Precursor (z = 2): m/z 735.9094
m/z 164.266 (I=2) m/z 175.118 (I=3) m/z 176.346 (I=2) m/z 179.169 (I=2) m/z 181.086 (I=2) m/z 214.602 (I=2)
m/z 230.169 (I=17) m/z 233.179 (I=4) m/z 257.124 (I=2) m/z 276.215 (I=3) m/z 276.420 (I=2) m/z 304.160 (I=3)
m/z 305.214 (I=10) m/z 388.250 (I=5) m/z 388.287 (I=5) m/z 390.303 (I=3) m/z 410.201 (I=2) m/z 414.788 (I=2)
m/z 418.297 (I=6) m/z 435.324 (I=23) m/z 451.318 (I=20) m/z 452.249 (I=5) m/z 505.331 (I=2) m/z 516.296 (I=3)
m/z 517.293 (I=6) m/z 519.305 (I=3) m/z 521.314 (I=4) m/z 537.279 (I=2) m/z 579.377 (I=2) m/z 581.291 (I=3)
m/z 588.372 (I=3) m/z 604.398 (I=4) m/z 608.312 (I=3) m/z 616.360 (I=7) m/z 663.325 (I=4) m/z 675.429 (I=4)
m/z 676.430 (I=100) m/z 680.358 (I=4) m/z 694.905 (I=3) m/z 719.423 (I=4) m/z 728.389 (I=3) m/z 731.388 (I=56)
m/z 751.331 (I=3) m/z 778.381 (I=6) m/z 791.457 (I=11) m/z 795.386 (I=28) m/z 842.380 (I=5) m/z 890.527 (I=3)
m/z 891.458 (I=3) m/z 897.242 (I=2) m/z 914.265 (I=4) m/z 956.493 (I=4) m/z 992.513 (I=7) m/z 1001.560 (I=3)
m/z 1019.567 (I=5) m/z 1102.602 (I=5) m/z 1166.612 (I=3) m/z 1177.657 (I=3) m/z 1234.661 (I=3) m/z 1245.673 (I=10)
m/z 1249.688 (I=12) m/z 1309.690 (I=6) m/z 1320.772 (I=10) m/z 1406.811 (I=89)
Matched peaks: y1 +K(+304.21) (451.32); y2 +Q (579.38); y3 +P (676.43); y4 +D (791.46); y5 +V (890.53); y6 +Q(+0.98) (1019.57); b1 +(+304.21)-M(+15.99) (452.25); b2 +Q(+0.98) (581.29); b3 +V (680.36); b4 +D (795.39); y6-H2O (1001.56); b2-CH4SO (517.29); b3-CH4SO (616.36); b4-CH4SO (731.39); b6-CH4SO (956.49); cleaved tag (305.21)
Leading candidate: (+304.21)-M(+15.99)Q(+0.98)VDPQK(+304.21) [99%]
Modifications: a TMTpro tag on the N-terminus, oxidation on M1, deamidation on Q2 and a TMTpro tag on K7
Chemical formula: C51[13C]14H109N11[15N]4O20S
Mass error: -0.2 ppm
Share of listed intensity explained: 47%
Backbone bonds with an ion: 6 of 6
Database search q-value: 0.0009
Neutral mass: 1469.804 Da

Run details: This sample is of Mus musculus origin. The sample: strain: C57BL/6J; genotype: wild type; mixed in run: ages 6, 15, 24 and 30 months. Protease: trypsin. Instrument | Orbitrap Fusion Lumos.